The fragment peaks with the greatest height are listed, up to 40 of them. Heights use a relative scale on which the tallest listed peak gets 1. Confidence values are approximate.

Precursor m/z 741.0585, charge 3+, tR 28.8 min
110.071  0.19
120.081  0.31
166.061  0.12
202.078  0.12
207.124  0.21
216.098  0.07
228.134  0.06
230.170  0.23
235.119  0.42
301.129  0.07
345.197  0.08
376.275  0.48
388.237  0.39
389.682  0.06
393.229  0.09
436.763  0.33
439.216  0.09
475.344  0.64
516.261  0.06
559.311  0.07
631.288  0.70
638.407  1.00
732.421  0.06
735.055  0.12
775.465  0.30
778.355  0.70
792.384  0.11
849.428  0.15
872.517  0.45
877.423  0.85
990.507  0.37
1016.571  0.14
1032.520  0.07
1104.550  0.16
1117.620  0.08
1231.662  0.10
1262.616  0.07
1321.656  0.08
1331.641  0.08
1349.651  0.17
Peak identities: y1+ at 376.275, y2+ at 475.344, y3+ at 638.407, y4+ at 775.465, y4++ at 388.237, y5+ at 872.517, y5++ at 436.763, y7+ at 1016.571, y8+ at 1117.620, y8++ at 559.311, y9+ at 1231.662, b1+ at 345.197, b3+ at 516.261, b4+ at 631.288, b5+ at 778.355, b6+ at 877.423, b7+ at 990.507, b8+ at 1104.550, b10+ at 1262.616, b11+ at 1349.651, b13++ at 792.384, b11-H2O+ at 1331.641, a6+ at 849.428, a11+ at 1321.656, p-H2O+++ at 735.055, PH-CO internal at 207.124, NT internal at 216.098, LN internal at 228.134, PH internal at 235.119, HY internal at 301.129, imm H at 110.071, imm F at 120.081, whole tag at 230.170
Best hit: [TMT6plex]-DGNDFVLNTGSPHYVK[TMT6plex]
How sure: 0.99
Runners-up: none in contention
PTMs: a TMT 6/10/11-plex tag on the N-terminus and a TMT 6/10/11-plex tag on K16 | Calculated mass: 2220.1581 Da | Explained intensity: 94% | Cleavages seen: 14 of 15 | Source protein: Diaminopimelate epimerase (dapF, A0A411DM98) | Measured neutral mass: 2220.154 Da | Peptide ends: one end was not made by the enzyme | Stretches of unproven order: G2-N3

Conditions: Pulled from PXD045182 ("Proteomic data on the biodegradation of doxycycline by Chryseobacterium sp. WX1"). Taxonomy: Chryseobacterium sp. P567. Conditions of this sample: strain: WX1; material: cells; time: 24 h; medium: doxycycline degradation medium. Digest: trypsin. MS/MS on Orbitrap Exploris 480, fragmentation by HCD.